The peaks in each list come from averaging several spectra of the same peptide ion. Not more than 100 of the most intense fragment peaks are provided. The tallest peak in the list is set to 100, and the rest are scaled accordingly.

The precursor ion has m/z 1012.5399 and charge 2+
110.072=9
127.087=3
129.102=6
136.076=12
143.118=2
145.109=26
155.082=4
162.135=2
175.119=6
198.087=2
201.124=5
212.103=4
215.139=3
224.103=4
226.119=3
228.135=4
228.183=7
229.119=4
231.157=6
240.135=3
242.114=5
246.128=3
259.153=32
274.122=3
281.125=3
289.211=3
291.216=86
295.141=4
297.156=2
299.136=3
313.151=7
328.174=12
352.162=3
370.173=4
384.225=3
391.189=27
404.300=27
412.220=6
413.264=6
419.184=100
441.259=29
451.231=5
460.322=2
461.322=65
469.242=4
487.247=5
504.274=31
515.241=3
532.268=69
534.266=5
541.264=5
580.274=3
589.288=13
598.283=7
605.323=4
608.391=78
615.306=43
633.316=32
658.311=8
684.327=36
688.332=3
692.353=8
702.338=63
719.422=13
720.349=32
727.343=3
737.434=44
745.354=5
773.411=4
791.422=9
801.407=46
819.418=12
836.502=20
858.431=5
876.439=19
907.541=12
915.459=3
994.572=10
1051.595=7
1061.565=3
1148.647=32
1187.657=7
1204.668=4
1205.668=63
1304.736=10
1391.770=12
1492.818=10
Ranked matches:
1) [iTRAQ4plex]-NC[Carbamidomethyl]ITSVGPGSAVEFGLK[iTRAQ4plex] 99%
Molecular formula: C83[13C]6H146N22[15N]2O27S; Monoisotopic mass: 2023.0652 Da; Matched intensity: 82%; Order not fixed by the main ion series: none
Labelled peaks: y1 291.22, y2 404.30, y3 461.32, y4 608.39, y5 737.43, y6 836.50, y7 907.54, y8 994.57, y9 1051.60, y10 1148.65, y11 1205.67, y12 1304.74, y13 1391.77, y14 1492.82, b1 259.15, b2 419.18, b3 532.27, b4 633.32, b5 720.35, b6 819.42, b7 876.44, y5-H2O 719.42, y11-H2O 1187.66, b3-NH3 515.24, b4-H2O 615.31, b5-H2O 702.34, b6-H2O 801.41, b7-H2O 858.43, a1 231.16, a2 391.19, a3 504.27, a4 605.32, a5 692.35, a6 791.42, int GP-CO 127.09, int GP 155.08, int VE-CO 201.12, int GPG 212.10, int IT 215.14, int PGS-H2O 224.10, int VE 229.12, int PGS 242.11, int C[Carbamidomethyl]I-CO 246.13, int C[Carbamidomethyl]I 274.12, int GPGS 299.14, int PGSA 313.15, int PGSAV 412.22, int PGSAVE 541.26, whole tag 145.11

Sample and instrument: The biological material was derived from Plasmodium falciparum. Peptides were fragmented with HCD.